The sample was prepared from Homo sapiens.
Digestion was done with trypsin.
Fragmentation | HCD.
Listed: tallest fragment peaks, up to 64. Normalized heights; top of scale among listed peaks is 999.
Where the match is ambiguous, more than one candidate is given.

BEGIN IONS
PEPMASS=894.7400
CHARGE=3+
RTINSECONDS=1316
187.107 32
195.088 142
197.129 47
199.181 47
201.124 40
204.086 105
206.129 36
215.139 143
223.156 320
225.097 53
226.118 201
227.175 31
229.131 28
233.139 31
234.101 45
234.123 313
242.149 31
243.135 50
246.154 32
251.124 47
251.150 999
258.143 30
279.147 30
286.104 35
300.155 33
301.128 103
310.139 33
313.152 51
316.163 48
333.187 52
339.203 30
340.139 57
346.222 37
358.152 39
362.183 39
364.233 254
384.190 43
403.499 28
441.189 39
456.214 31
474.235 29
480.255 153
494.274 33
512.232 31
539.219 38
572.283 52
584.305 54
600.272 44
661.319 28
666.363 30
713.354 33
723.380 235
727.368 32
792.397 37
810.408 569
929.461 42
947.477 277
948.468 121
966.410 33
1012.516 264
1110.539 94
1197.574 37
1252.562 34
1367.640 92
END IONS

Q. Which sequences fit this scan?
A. LHLEGYHGTAGDSM(+15.99)SYHSGSVFSAR (firm, 99%)

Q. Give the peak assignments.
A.
187.107 → int SV
195.088 → int HG
215.139 → int LE-CO
223.156 → a2
225.097 → int HS
229.131 → y2-NH3
233.139 → b2-H2O
243.135 → int LE
246.154 → y2
251.150 → b2
300.155 → int LEG
301.128 → int YH
316.163 → y3-NH3
333.187 → y3
346.222 → b3-H2O
358.152 → int GYH
364.233 → b3
474.235 → y9(2+)
480.255 → y4
666.363 → y6
713.354 → b6
723.380 → y7
792.397 → y8-H2O
810.408 → y8
929.461 → y9-H2O
947.477 → y9
1110.539 → y10
1197.574 → y11